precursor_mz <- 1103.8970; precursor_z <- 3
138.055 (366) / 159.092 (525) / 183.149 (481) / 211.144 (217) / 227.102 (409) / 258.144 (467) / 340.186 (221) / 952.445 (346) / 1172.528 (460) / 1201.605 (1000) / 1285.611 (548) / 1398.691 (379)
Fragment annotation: imm. W at 159.09 | int(LP-CO) at 183.15 | int(LP) at 211.14 | int(PE) at 227.10 | int(IPE) at 340.19 | b8 at 952.45 | b10 at 1172.53 | y10 at 1201.61 | b11 at 1285.61 | b12 at 1398.69
First choice: DILSSH[Carbamidomethyl]NQYGILPLSWNIPELVNMGQWK
Assignment confidence: 20%
Competing matches: [Carbamidomethyl]-DILSSHNQYGILPLSWNIPELVNMGQWK [5%]; D[Carbamidomethyl]ILSSHNQYGILPLSWNIPELVNMGQWK [5%]
The fragments leave the site open.
Measured neutral mass: 3308.669 Da

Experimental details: Taxon: Rattus norvegicus. The sample: method: nanoLC-MS/MS, data-dependent acquisition, label-free. The proteins underwent trypsin digestion.